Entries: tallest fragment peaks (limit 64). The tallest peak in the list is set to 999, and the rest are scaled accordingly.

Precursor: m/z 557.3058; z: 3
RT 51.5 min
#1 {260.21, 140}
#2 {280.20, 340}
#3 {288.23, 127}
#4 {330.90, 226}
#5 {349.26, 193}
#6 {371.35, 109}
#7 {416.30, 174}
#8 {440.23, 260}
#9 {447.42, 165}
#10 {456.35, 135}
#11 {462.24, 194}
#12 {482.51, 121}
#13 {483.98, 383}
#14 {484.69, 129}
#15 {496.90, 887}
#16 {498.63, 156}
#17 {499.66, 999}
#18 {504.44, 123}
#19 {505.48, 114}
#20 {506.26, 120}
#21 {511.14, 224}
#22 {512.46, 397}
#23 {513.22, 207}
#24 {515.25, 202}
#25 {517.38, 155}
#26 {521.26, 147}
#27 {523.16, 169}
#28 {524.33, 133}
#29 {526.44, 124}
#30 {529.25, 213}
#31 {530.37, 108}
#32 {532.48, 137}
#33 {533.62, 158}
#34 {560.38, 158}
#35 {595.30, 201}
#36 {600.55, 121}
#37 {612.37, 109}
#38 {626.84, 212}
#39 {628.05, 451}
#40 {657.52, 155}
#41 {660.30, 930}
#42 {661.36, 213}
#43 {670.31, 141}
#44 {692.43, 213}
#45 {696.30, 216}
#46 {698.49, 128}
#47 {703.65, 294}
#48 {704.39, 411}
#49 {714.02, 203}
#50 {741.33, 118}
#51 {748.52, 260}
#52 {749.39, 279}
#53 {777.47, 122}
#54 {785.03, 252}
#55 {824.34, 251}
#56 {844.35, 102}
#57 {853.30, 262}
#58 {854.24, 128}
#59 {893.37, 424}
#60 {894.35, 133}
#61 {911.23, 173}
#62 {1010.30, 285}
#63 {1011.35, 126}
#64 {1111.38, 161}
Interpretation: [Gln->pyro-Glu]-QIEKLTGASVTPISSR
Posterior probability: 99%
PTMs: cyclisation to pyroglutamate on the N-terminus | Chemical formula: C72H124N20O25 | Monoisotopic mass: 1668.9046 Da | Precursor error: -5.4 ppm | Bond coverage: 8 of 15 | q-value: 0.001 | Protein match: Polyhydroxyalkanoate granule-associated protein GA2 (PP_5007, Q88D21) | Position in protein: 127-142 | Species: Pseudomonas putida | Precursor neutral mass: 1668.896 Da
Labelled peaks: 462.24 -> y4, 280.20 -> y5++, 660.30 -> y6, 595.30 -> b5, 696.30 -> b6, 824.34 -> b8, 456.35 -> b9++, 1111.38 -> b11, 748.52 -> b15++, 741.33 -> y7-H2O, 893.37 -> b9-H2O, 496.90 -> b10-H2O++, 894.35 -> b9-H2O isotope

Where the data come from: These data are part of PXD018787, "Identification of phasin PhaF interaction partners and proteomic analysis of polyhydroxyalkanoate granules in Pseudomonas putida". Origin (species): Pseudomonas putida KT2440. Conditions of this sample: strain: KT2440; material: soluble cell lysate, Ni-Sepharose eluate; treatment: His6-PhaF bait pull-down; medium: M63 nitrogen-limited minimal medium with 15 mM sodium octanoate; time: 24 hours; extract: Ni-Sepharose affinity elution. The protease here was trypsin. The peptide ions were fragmented by CID; the mass spectrometer was LTQ Orbitrap Velos. Fragments were measured at unit resolution, so match them within 0.5 m/z.